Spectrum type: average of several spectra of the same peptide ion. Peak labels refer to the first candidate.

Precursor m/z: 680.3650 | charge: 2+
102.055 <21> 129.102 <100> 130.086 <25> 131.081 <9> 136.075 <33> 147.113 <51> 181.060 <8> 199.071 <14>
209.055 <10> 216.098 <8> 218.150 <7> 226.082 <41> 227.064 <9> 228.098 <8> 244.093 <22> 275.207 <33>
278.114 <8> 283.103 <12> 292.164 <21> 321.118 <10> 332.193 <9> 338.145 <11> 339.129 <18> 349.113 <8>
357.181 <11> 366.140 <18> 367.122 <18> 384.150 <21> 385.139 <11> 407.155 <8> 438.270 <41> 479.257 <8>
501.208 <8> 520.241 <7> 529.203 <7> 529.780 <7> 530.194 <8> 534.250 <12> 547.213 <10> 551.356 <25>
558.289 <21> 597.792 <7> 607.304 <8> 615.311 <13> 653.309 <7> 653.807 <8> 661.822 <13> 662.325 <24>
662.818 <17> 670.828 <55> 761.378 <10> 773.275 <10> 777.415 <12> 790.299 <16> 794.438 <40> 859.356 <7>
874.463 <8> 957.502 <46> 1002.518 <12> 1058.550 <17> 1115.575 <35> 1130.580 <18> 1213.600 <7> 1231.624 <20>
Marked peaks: 147.11: y1, 218.15: y2, 332.19: y3, 534.25: y5, 761.38: y7, 874.46: y8, 1002.52: y10, 1130.58: y12, 1231.62: y13, 129.10: y1-H2O, 130.09: y1-NH3
First choice: KTGAGALNISDNAK
Reliability: high
Formula: C56H98N18O21
Monoisotopic mass: 1358.7154 Da
Cleavages seen: 9 of 13

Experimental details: In terms of species, the sample is from Escherichia coli. The peptide ions were fragmented by HCD.